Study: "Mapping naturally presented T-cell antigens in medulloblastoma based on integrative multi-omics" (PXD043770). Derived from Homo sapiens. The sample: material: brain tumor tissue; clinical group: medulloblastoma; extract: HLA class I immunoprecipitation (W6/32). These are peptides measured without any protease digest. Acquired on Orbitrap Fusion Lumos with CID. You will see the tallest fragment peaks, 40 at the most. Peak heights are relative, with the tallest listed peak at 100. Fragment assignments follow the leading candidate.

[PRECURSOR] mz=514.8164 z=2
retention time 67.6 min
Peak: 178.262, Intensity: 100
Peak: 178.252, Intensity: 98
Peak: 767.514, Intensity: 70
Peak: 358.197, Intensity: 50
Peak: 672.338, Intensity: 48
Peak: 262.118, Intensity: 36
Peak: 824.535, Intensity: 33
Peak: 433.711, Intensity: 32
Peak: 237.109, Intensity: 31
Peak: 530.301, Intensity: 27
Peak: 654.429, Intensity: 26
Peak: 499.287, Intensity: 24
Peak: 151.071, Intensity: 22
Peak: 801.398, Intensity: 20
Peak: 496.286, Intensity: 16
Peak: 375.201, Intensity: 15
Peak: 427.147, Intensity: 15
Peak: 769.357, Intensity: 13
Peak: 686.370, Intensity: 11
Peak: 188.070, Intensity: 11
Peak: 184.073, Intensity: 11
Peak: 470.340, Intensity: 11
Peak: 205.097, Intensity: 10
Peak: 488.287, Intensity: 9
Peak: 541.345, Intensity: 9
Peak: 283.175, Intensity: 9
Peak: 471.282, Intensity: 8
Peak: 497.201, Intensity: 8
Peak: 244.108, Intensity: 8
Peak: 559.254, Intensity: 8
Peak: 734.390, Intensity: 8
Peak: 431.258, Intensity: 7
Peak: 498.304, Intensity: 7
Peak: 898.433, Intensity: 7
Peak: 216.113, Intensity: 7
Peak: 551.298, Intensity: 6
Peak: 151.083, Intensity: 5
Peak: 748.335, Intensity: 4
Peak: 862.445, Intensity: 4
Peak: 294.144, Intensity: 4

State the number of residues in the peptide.
9 amino acid residues.

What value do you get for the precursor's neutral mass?
The value is 1027.618 Da, the product of (m/z − 1.00728) and 2.

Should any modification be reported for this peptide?
No, nothing to report.

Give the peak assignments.
ion	m/z
y1 +W	205.097
y2 +G	262.118
y3 +L	375.201
y4 +L	488.287
b5	541.345
b6 +L	654.429
b7 +L	767.514
b8 +G	824.535
y2-H2O	244.108

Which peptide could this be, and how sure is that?
VARTLLLGW
ID confidence: 0.99
Close rivals: none in contention

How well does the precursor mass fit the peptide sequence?
A theoretical m/z of 514.8162 puts the error at +0.4 ppm.

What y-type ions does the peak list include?
y1, y2, y3 and y4.

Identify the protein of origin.
Tissue factor (F3, P13726), residues 16 to 24.